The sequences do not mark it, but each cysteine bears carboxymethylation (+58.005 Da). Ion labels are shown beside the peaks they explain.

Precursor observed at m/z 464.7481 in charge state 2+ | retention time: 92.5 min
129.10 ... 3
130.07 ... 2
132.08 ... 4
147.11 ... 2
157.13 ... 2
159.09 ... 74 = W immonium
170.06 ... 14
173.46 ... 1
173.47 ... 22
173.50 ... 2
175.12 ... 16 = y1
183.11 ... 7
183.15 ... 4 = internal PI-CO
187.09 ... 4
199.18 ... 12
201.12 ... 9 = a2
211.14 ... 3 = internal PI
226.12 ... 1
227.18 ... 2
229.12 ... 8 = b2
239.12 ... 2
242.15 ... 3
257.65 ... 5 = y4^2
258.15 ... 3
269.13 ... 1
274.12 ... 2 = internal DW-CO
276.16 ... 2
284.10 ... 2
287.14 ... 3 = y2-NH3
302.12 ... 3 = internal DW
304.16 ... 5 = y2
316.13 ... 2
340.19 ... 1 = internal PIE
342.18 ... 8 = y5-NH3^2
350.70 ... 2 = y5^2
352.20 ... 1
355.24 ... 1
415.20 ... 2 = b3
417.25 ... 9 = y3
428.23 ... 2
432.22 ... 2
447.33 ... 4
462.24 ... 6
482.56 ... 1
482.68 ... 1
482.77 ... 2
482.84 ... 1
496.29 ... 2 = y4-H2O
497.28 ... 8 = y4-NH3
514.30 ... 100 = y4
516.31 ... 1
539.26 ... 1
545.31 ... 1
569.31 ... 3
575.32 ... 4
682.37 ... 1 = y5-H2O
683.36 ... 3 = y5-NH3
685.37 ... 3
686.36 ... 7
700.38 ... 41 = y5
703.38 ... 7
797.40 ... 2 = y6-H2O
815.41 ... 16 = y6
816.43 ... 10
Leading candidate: LDWPIER - 99%
Mods: none
Molecular formula: C43H65N11O12
Monoisotopic mass: 927.4814 Da
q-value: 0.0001
From protein: SH3KBP1-binding protein 1 (SHKBP1, Q8TBC3)
Residues: 234-240
Organism: Homo sapiens

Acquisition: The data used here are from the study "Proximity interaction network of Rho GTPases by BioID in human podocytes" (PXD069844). The specimen is from Homo sapiens. Sample conditions: material: immortalized podocytes, streptavidin pulldown; treatment: BioID bait Cdc42; genotype: wild type. Digestion enzyme: trypsin. Instrument of acquisition: Orbitrap Fusion.